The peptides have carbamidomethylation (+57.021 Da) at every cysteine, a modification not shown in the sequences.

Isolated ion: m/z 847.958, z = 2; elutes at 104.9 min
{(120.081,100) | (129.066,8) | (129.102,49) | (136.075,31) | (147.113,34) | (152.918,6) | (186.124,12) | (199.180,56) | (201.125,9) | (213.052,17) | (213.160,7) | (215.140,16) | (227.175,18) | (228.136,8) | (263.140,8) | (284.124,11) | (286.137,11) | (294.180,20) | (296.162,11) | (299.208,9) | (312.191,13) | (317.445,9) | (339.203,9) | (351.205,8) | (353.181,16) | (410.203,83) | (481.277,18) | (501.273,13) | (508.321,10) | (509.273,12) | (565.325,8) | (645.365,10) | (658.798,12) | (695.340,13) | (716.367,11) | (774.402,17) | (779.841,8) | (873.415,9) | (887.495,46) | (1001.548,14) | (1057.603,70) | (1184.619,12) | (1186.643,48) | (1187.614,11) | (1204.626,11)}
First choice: [-17.0265]-QALGGVEGILEHTLFK (confidence 99%)
Modifications: cyclisation to pyroglutamate on the N-terminus | Formula: C78H123N19O23 | Calculated monoisotopic mass: 1693.9039 Da | Explained intensity: 72% | Source protein: Pre-mRNA-processing-splicing factor 8 (PRPF8, Q6P2Q9) | Taxon: Homo sapiens | Measured neutral mass: 1693.901 Da | Residues whose order the peaks leave open: Q1-L3, T13-L14
What each peak is: 147.113 y1, 294.180 y2, 508.321 y4, 645.365 y5, 774.402 y6, 887.495 y7, 1057.603 y9, 1186.643 y10, 296.162 b3, 353.181 b4, 410.203 b5, 509.273 b6, 695.340 b8, 1187.614 b12, 129.102 y1-H2O, 481.277 a6, 199.180 int. IL-CO, 215.140 int. TL, 227.175 int. IL, 286.137 int. GVE, 120.081 immonium F

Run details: Sample species: Homo sapiens. Recorded for this sample: material: lung tissue; clinical group: adjacent non-malignant lung tissue; method: nanoLC-MS/MS, Q Exactive Plus, data-dependent, label-free. MS2 fragmentation method: HCD.